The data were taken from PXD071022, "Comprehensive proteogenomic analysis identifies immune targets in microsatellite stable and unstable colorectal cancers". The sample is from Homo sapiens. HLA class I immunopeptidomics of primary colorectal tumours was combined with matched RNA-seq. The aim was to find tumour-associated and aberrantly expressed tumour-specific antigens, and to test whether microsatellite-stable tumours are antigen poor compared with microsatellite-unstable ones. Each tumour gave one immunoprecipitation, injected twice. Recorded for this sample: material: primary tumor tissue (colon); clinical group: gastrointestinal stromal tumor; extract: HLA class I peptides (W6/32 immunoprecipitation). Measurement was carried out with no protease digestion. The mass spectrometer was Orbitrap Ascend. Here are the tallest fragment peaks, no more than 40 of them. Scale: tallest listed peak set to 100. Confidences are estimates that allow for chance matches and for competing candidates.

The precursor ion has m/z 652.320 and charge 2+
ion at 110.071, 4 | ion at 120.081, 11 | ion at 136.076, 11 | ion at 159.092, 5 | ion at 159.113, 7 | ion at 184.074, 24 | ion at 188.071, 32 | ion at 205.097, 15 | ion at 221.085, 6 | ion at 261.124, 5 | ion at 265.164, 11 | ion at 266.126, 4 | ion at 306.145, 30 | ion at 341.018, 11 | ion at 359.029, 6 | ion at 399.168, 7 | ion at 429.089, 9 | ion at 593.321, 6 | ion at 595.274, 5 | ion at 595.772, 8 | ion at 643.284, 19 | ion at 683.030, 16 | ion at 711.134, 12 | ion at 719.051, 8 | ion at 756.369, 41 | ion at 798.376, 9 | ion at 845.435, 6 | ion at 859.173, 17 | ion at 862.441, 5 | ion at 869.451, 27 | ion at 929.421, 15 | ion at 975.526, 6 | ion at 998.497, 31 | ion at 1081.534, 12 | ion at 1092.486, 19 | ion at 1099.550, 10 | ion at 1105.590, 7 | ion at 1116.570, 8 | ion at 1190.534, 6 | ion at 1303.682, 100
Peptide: HQVDYILETW, near certain
Elemental formula: C61H86N14O18; Theoretical neutral mass: 1302.6245 Da; Precursor neutral mass: 1302.625 Da
Marked peaks:
ion	m/z
y1 +W	205.10
y2 +T	306.15
b2 +HQ	266.13
b5 +VDY	643.28
b6 +I	756.37
b7 +L	869.45
b8 +E	998.50
b9 +T	1099.55
b9-H2O	1081.53
Imm-H	110.07
Imm-Y	136.08
Imm-W	159.09